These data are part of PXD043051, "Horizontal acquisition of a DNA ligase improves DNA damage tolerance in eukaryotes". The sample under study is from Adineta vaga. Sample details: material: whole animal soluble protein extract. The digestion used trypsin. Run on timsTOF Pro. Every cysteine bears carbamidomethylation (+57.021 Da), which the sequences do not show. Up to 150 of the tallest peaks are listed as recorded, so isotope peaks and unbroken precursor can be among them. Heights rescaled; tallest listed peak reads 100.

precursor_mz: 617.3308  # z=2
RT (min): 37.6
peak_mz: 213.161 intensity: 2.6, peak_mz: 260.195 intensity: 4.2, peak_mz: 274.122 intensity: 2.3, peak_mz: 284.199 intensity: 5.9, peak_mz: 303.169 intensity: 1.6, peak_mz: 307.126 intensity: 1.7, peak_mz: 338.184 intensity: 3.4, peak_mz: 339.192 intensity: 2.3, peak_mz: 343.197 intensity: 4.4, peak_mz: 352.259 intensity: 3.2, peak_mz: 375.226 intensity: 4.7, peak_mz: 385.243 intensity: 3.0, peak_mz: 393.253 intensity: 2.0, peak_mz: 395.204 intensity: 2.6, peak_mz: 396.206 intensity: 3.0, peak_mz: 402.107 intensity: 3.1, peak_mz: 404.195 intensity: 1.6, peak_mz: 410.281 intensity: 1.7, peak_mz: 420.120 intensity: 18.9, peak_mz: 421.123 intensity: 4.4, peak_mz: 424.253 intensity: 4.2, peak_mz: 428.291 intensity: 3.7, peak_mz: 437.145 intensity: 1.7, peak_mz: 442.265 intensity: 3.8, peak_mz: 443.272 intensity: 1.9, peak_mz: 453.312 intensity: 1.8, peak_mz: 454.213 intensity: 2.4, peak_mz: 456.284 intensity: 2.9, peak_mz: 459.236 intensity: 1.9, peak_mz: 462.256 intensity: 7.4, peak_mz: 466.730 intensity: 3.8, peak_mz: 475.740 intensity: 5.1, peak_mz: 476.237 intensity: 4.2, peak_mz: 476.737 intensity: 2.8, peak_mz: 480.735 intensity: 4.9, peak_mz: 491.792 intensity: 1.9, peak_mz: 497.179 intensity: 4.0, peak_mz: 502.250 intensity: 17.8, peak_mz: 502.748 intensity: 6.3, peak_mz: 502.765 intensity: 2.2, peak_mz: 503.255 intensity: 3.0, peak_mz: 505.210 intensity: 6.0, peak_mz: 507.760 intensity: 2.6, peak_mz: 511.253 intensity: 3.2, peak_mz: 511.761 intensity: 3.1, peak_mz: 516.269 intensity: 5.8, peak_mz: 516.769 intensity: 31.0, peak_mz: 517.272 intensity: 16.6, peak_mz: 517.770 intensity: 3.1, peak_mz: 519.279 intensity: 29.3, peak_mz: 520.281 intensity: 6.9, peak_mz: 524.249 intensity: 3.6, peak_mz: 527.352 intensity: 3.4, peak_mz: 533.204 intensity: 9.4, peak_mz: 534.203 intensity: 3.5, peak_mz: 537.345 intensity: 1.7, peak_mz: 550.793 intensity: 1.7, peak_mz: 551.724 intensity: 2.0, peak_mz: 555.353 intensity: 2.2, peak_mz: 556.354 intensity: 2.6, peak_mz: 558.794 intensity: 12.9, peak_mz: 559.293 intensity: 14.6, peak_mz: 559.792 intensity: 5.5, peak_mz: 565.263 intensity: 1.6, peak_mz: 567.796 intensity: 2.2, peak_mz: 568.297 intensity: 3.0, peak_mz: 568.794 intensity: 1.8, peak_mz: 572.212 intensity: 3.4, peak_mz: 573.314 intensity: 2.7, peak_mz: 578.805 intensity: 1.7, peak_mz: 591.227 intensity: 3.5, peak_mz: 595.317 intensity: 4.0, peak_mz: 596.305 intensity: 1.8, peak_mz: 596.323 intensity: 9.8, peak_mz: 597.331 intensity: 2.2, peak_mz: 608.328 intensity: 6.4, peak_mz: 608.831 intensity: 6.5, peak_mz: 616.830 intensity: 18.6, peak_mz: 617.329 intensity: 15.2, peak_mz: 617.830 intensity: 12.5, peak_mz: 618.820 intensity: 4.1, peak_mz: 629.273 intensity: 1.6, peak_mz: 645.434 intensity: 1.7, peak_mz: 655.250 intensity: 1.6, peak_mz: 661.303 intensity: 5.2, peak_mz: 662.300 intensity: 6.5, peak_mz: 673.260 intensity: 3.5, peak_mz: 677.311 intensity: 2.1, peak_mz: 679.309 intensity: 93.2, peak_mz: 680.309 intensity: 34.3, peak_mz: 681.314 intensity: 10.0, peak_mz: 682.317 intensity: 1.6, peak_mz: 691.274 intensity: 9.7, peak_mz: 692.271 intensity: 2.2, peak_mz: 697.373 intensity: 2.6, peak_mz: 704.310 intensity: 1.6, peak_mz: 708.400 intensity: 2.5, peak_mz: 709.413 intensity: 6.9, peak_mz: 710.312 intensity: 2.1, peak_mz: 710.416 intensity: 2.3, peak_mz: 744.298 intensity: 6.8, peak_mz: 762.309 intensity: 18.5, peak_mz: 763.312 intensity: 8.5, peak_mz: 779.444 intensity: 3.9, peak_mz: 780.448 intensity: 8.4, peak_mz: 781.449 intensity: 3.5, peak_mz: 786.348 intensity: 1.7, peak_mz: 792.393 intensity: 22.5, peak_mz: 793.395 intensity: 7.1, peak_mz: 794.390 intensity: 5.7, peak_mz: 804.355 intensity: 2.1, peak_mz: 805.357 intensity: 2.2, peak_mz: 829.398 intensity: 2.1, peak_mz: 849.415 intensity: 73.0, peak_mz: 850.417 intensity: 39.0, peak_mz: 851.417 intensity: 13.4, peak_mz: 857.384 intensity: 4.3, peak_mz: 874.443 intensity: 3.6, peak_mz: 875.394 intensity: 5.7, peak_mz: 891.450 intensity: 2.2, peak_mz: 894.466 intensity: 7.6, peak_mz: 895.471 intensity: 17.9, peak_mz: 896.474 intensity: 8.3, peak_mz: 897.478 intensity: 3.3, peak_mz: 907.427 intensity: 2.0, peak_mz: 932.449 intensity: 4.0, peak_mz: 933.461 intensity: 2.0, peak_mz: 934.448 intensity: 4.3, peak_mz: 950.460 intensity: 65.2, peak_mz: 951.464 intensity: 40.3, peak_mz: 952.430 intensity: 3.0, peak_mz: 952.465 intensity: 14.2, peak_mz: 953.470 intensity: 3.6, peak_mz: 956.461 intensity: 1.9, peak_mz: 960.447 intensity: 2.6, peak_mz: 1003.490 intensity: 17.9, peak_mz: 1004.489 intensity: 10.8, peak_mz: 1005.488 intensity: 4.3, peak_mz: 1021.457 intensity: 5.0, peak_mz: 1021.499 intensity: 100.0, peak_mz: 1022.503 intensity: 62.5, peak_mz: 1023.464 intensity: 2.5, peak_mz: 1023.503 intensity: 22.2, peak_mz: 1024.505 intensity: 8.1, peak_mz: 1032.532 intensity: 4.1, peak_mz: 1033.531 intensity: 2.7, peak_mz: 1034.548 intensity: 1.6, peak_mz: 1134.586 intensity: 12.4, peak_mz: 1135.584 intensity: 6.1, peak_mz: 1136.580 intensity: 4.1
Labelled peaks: y2 +LK at 260.20 | y3 +D at 375.23 | y4 +S at 462.26 | y5 +G at 519.28 | y6 +C at 679.31 | y7 +I at 792.39 | y8 +G at 849.42 | y9 +T at 950.46 | y9++ at 475.74 | y10 +A at 1021.50 | y10++ at 511.25 | y11 +L at 1134.59 | y11++ at 567.80 | b2 +VL at 213.16 | b3 +A at 284.20 | b4 +T at 385.24 | b5 +G at 442.27 | b6 +I at 555.35 | y5-NH3 at 502.25 | y6-H2O at 661.30 | y9-H2O at 932.45 | y9-H2O++ at 466.73 | y10-H2O at 1003.49 | y11-H2O++ at 558.79 | b5-H2O at 424.25 | b6-H2O at 537.35 | b7-H2O at 697.37 | b10-H2O at 956.46 | a6 at 527.35 | parent-H2O++ at 608.33 | parent++ at 617.33 | internal-IC at 274.12 | internal-LATG at 343.20 | internal-CGSD at 420.12 | internal-CGSD iso1 at 421.12 | b5 iso1 at 443.27 | y5-NH3 iso1 at 503.26 | y5 iso1 at 520.28 | y11-H2O++ iso1 at 559.29 | y11-H2O++ iso2 at 559.79 | y11++ iso1 at 568.30 | y11++ iso2 at 568.79 | parent-H2O++ iso1 at 608.83 | parent++ iso1 at 617.83 | y6 iso1 at 680.31 | y6 iso2 at 681.31 | y6 iso3 at 682.32 | y7 iso1 at 793.40 | y8 iso1 at 850.42 | y8 iso2 at 851.42 | y9 iso1 at 951.46 | y9 iso2 at 952.47 | y9 iso3 at 953.47 | y10-H2O iso1 at 1004.49 | y10-H2O iso2 at 1005.49 | y10 iso1 at 1022.50 | y10 iso2 at 1023.50 | y10 iso3 at 1024.51 | y11 iso1 at 1135.58 | y11 iso2 at 1136.58
Peptide matches:
- VLATGICGSDLK (very high)
Mods: only the fixed ones
Theoretical neutral mass: 1232.6435 Da
Error: +2.9 ppm
Share of listed intensity explained: 69%
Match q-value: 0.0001
Residues whose order the peaks leave open: L11-K12